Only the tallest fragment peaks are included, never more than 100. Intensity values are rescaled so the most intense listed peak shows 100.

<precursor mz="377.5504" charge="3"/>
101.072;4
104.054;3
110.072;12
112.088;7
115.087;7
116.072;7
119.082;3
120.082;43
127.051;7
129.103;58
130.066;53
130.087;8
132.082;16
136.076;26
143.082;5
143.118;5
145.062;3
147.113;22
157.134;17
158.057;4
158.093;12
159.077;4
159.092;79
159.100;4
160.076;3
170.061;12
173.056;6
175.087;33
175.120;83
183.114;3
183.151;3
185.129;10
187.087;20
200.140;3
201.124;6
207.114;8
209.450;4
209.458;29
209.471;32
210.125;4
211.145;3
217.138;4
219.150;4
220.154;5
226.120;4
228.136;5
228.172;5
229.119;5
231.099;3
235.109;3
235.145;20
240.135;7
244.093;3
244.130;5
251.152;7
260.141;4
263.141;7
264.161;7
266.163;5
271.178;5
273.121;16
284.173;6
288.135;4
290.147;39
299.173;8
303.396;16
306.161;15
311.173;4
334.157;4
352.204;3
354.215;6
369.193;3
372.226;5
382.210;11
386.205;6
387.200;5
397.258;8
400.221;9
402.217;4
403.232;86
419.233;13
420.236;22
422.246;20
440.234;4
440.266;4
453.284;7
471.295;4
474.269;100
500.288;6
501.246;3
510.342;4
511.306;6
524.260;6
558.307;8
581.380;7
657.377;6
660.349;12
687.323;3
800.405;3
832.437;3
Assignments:
m/z 175.120: y1
m/z 290.147: y2
m/z 403.232: y3
m/z 474.269: y4
m/z 660.349: y5
m/z 832.437: y7
m/z 228.172: b2
m/z 471.295: b5
m/z 657.377: b6
m/z 158.093: y1-17
m/z 273.121: y2-17
m/z 386.205: y3-17
m/z 211.145: b2-17
m/z 453.284: b5-18
m/z 226.120: int. AAT-18
m/z 244.130: int. AAT
m/z 271.178: int. KAA
m/z 372.226: int. KAAT
m/z 112.088: imm(R-17)
m/z 159.092: imm(W)
Interpretation: VKAATWALDR (firm)
PTMs: none
Chemical formula: C51H83N15O14
Calculated monoisotopic mass: 1129.6244 Da
Precursor mass error: +4.4 ppm
Backbone bonds with an ion: 7 of 9
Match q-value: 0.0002
Species: Drosophila melanogaster
Neutral mass: 1129.629 Da
Order not fixed by the main ion series: V1-K2, A4-T5

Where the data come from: Species: Drosophila melanogaster. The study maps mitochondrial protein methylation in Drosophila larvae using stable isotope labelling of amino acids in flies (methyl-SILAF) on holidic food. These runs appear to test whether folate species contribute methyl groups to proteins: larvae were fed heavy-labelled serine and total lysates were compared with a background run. Enzyme used for proteolysis: trypsin. Dissociation method: HCD.